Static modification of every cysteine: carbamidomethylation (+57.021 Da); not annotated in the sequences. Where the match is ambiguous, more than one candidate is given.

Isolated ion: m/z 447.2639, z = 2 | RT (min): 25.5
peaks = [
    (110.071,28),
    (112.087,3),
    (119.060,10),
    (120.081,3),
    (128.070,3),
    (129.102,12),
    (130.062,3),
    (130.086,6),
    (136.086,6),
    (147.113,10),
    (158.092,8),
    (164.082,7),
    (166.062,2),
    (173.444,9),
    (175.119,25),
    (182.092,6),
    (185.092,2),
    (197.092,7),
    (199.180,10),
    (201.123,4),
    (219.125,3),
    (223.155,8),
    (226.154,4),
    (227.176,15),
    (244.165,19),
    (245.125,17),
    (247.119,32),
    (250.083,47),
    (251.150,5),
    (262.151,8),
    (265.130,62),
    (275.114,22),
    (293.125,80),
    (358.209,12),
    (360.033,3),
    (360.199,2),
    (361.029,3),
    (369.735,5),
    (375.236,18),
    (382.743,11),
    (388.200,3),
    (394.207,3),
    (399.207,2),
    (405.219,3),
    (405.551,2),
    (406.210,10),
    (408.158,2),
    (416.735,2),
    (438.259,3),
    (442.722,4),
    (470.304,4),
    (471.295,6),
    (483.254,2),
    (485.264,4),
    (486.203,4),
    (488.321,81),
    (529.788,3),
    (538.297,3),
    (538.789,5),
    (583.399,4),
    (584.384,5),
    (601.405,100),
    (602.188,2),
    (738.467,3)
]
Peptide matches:
1) [Delta:H(2)C(2)]-EHILLSR	probable, 90%
PTMs: an acetaldehyde adduct on the N-terminus
Mass error: +0.2 ppm
Share of listed intensity explained: 69%
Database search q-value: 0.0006
Taxon: Fusobacterium nucleatum
Matched peaks: 110.07 H immonium, 112.09 R-NH3 immonium, 128.07 a1, 158.09 y1-NH3, 175.12 y1, 199.18 int IL-CO, 201.12 int LS, 223.16 int HI-CO, 227.18 int IL, 245.13 y2-NH3, 251.15 int HI, 262.15 y2, 265.13 a2, 275.11 b2-H2O, 293.13 b2, 358.21 y3-NH3, 369.74 y6++, 375.24 y3, 388.20 b3-H2O, 406.21 b3, 438.26 p-H2O++, 471.30 y4-NH3, 488.32 y4, 583.40 y5-H2O, 584.38 y5-NH3, 601.41 y5, 738.47 y6

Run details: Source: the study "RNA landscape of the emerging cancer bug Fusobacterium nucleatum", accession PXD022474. Organism of origin: Fusobacterium nucleatum subsp. nucleatum ATCC 23726. Experimental condition: strain: ATCC 23726. The digesting enzyme was trypsin. MS2 spectra: HCD, acquired on Orbitrap Fusion.